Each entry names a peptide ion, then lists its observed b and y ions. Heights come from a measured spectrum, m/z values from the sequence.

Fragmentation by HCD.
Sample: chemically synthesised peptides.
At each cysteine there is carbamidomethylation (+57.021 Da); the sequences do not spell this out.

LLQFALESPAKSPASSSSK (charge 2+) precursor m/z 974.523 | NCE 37
m=147.11 h=17 y1
m=227.18 h=34 b2
m=234.14 h=20 y2
m=321.18 h=17 y3
m=355.23 h=64 b3
m=408.21 h=14 y4
m=495.24 h=31 y5
m=502.30 h=10 b4
m=566.28 h=7 y6
m=573.34 h=16 b5
m=663.33 h=100 y7
m=750.36 h=67 y8
m=878.46 h=20 y9
m=949.49 h=9 y10
m=1046.55 h=55 y11
m=1133.58 h=31 y12
m=1262.62 h=13 y13
m=1375.71 h=10 y14

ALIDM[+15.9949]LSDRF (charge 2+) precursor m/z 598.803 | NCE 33
m=166.09 h=6 y1
m=185.13 h=67 b2
m=298.21 h=8 b3
m=322.19 h=16 y2
m=392.69 h=8 y6 2+
m=413.24 h=4 b4
m=437.21 h=8 y3
m=450.20 h=6 y7 2+
m=506.74 h=12 y8 2+
m=524.25 h=46 y4
m=560.27 h=3 b5
m=563.28 h=4 y9 2+
m=637.33 h=40 y5
m=784.37 h=33 y6
m=899.39 h=100 y7
m=1012.48 h=45 y8
m=1031.52 h=1 b9
m=1125.56 h=1 y9

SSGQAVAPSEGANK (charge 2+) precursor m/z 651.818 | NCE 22
m=175.07 h=5 b2
m=360.15 h=22 b4
m=389.21 h=6 y4
m=431.19 h=29 b5
m=518.26 h=3 y5
m=530.26 h=49 b6
m=536.28 h=5 y11 2+
m=564.79 h=22 y12 2+
m=601.29 h=32 b7
m=702.34 h=74 y7
m=773.38 h=100 y8
m=872.45 h=42 y9
m=943.48 h=32 y10

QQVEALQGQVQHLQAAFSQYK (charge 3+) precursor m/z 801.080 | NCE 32
m=147.11 h=43 y1
m=257.12 h=68 b2
m=310.18 h=76 y2
m=356.19 h=32 b3
m=438.23 h=20 y3
m=485.24 h=5 b4
m=525.27 h=64 y4
m=556.27 h=4 b5
m=596.81 h=31 y10 2+
m=669.36 h=6 b6
m=672.34 h=43 y5
m=710.37 h=22 y12 2+
m=743.37 h=49 y6
m=774.40 h=17 y13 2+
m=802.91 h=100 y14 2+
m=814.41 h=60 y7
m=866.94 h=37 y15 2+
m=923.48 h=63 y16 2+
m=942.47 h=69 y8
m=959.00 h=56 y17 2+
m=982.50 h=7 b9
m=982.50 h=7 b18 2+
m=1023.52 h=43 y18 2+
m=1046.53 h=16 b19 2+
m=1055.55 h=57 y9
m=1073.06 h=29 y19 2+
m=1081.56 h=4 b10
m=1192.61 h=73 y10
m=1320.67 h=26 y11
m=1419.74 h=18 y12
m=1604.82 h=12 y14

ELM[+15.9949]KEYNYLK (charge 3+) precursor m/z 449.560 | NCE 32
m=147.11 h=100 y1
m=243.13 h=2 b2
m=260.20 h=68 y2
m=269.16 h=34 y4 2+
m=324.16 h=3 b5 2+
m=350.69 h=28 y5 2+
m=423.26 h=57 y3
m=479.26 h=20 y7 2+
m=537.30 h=54 y4
m=552.77 h=27 y8 2+
m=609.32 h=4 y9 2+
m=647.31 h=3 b5
m=700.37 h=37 y5
m=829.41 h=24 y6
m=957.50 h=5 y7

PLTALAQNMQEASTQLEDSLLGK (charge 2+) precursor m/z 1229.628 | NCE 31
m=147.11 h=13 y1
m=204.13 h=46 y2
m=211.14 h=27 b2
m=312.19 h=41 b3
m=317.22 h=35 y3
m=383.23 h=100 b4
m=430.30 h=17 y4
m=496.31 h=63 b5
m=517.33 h=31 y5
m=567.35 h=48 b6
m=632.36 h=23 y6
m=695.41 h=31 b7
m=761.40 h=32 y7
m=809.45 h=19 b8
m=874.49 h=31 y8
m=940.49 h=16 b9
m=1002.55 h=21 y9
m=1068.55 h=14 b10
m=1103.59 h=25 y10
m=1190.63 h=40 y11
m=1197.59 h=45 b11
m=1261.66 h=74 y12
m=1390.71 h=46 y13
m=1518.76 h=41 y14
m=1649.81 h=21 y15
m=1763.85 h=40 y16
m=1962.94 h=22 y18

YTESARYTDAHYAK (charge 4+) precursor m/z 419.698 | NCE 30
m=147.11 h=30 y1
m=218.15 h=25 y2
m=259.64 h=21 y4 2+
m=265.12 h=10 b2
m=295.16 h=43 y5 2+
m=352.67 h=2 y6 2+
m=381.21 h=39 y3
m=403.20 h=8 y7 2+
m=428.21 h=9 y11 3+
m=484.73 h=2 y8 2+
m=504.91 h=3 y13 3+
m=518.27 h=15 y4
m=589.31 h=15 y5
m=598.30 h=10 y10 2+
m=641.81 h=100 y11 2+
m=704.34 h=8 y6
m=706.33 h=31 y12 2+
m=765.34 h=15 b13 2+

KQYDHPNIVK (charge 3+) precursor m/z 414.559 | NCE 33
m=147.11 h=91 y1
m=246.18 h=35 y2
m=257.16 h=5 b2
m=285.68 h=48 y5 2+
m=336.66 h=4 b5 2+
m=354.21 h=13 y6 2+
m=359.27 h=13 y3
m=385.19 h=4 b6 2+
m=442.21 h=100 b7 2+
m=473.31 h=34 y4
m=493.26 h=19 y8 2+
m=498.75 h=14 b8 2+
m=535.25 h=25 b4
m=570.36 h=70 y5
m=672.31 h=49 b5
m=707.42 h=8 y6
m=822.45 h=9 y7
m=883.41 h=9 b7
m=985.51 h=2 y8
m=996.49 h=2 b8

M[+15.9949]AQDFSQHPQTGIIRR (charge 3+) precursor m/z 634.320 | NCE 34
m=175.12 h=63 y1
m=219.08 h=29 b2
m=347.14 h=17 b3
m=462.17 h=7 b4
m=470.79 h=95 y8 2+
m=539.32 h=29 y9 2+
m=603.35 h=8 y10 2+
m=614.41 h=7 y5
m=646.86 h=57 y11 2+
m=720.40 h=100 y12 2+
m=777.91 h=94 y13 2+
m=841.94 h=68 y14 2+
m=877.46 h=51 y15 2+
m=940.57 h=23 y8

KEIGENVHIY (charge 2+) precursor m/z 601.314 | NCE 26
m=182.08 h=3 y1
m=258.14 h=4 b2
m=295.17 h=17 y2
m=371.23 h=7 b3
m=385.71 h=1 b7 2+
m=428.25 h=1 b4
m=432.22 h=11 y3
m=454.24 h=100 b8 2+
m=472.75 h=1 y8 2+
m=510.78 h=61 b9 2+
m=531.29 h=1 y4
m=557.29 h=2 b5
m=645.34 h=3 y5
m=671.34 h=1 b6
m=770.40 h=12 b7
m=774.38 h=1 y6
m=831.40 h=9 y7
m=907.46 h=18 b8
m=944.48 h=14 y8
m=1073.53 h=10 y9

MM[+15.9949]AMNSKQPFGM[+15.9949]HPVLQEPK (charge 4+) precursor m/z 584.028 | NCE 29
m=147.11 h=18 y1
m=187.11 h=98 y3 2+
m=244.17 h=64 y2
m=279.08 h=23 b2
m=350.12 h=21 b3
m=405.74 h=29 y7 2+
m=465.91 h=18 y12 3+
m=469.70 h=6 b8 2+
m=474.27 h=7 y8 2+
m=481.16 h=5 b4
m=576.30 h=16 y10 2+
m=595.20 h=5 b5
m=614.35 h=17 y5
m=618.32 h=10 y16 3+
m=649.83 h=12 y11 2+
m=662.00 h=10 y17 3+
m=682.24 h=8 b6
m=685.68 h=57 y18 3+
m=697.32 h=6 b18 3+
m=698.36 h=100 y12 2+
m=734.69 h=23 y19 3+
m=762.39 h=7 y13 2+
m=810.33 h=12 b7
m=810.47 h=41 y7
m=826.43 h=8 y14 2+
m=869.95 h=4 y15 2+
m=938.39 h=5 b8

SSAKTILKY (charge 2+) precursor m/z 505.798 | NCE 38
m=175.07 h=41 b2
m=182.08 h=76 y1
m=246.11 h=5 b3
m=310.18 h=100 y2
m=374.20 h=47 b4
m=383.25 h=7 y6 2+
m=415.26 h=5 b8 2+
m=418.77 h=7 y7 2+
m=423.26 h=20 y3
m=462.28 h=6 y8 2+
m=475.25 h=77 b5
m=536.34 h=7 y4
m=588.34 h=79 b6
m=637.39 h=24 y5
m=701.42 h=31 b7
m=765.49 h=13 y6
m=836.52 h=12 y7
m=923.56 h=2 y8

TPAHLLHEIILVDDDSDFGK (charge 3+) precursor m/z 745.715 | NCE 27
m=147.11 h=11 y1
m=204.13 h=8 y2
m=351.20 h=13 y3
m=385.72 h=9 b7 2+
m=450.24 h=82 b8 2+
m=506.78 h=100 b9 2+
m=553.26 h=12 y5
m=563.32 h=82 b10 2+
m=619.87 h=37 b11 2+
m=668.29 h=14 y6
m=669.40 h=12 b12 2+
m=783.32 h=12 y7
m=898.34 h=63 y8
m=997.41 h=64 y9
m=1012.56 h=27 b9
m=1110.49 h=42 y10
m=1125.64 h=17 b10
m=1223.58 h=21 y11
m=1238.73 h=11 b11
m=1336.66 h=11 y12